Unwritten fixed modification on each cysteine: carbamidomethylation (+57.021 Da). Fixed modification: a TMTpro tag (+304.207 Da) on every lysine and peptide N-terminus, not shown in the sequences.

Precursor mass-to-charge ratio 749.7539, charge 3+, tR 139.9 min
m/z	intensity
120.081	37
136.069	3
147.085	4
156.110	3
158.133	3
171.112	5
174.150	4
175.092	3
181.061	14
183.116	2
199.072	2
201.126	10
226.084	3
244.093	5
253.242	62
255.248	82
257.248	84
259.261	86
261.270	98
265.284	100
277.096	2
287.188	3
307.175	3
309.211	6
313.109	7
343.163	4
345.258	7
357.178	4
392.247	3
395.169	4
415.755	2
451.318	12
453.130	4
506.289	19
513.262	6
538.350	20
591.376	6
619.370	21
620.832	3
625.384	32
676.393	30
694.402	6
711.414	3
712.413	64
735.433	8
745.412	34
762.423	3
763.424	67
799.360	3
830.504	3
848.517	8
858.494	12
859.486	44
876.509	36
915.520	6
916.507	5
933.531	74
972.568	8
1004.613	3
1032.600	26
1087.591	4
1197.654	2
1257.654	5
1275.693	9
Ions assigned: 451.318: y_1 +K, 538.350: y_2 +S, 625.384: y_3 +S, 712.413: y_4 +S, 859.486: y_5 +F, 972.568: y_6 +L, 1087.591: y_7 +D, 392.247: b_1 +S, 506.289: b_2 +N, 619.370: b_3 +L, 676.393: b_4 +G, 763.424: b_5 +S, 876.509: b_6 +L, 933.531: b_7 +G, 1032.600: b_8 +V, 1275.693: b_10 +QD, 694.402: y_4-H2O, 1197.654: y_8-H2O, 745.412: b_5-H2O, 858.494: b_6-H2O, 915.520: b_7-H2O, 916.507: b_7-NH3, 591.376: a_3, 735.433: a_5, 848.517: a_6, 171.112: int. LG, 244.093: int. QD, 343.163: int. VQD, 357.178: int. QDL, 120.081: immonium F
Putative peptide: SNLGSLGVQDLFSSSK
Chance of being right: 99%
Alternative assignments: none close
Formula: C86[13C]14H165N21[15N]4O32
Calculated mass: 2246.2404 Da
Explained intensity: 49%
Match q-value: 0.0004
Protein match: Leukocyte elastase inhibitor (Serpinb1, G3GWX6)
Protein positions: 286-301
Species: Cricetulus griseus
Observed mass: 2246.240 Da
Specificity: one end was not made by the enzyme
Residues the ladder does not order: none

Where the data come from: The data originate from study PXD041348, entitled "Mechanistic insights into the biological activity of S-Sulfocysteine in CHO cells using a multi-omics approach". Species sampled: Cricetulus griseus. Sample details: run type: fraction series; strain: CHO-K1 GS; material: cells; extract: tryptic peptides, high pH reversed-phase fraction; fraction: fraction 4. For digestion, trypsin was used. Instrument = timsTOF Pro.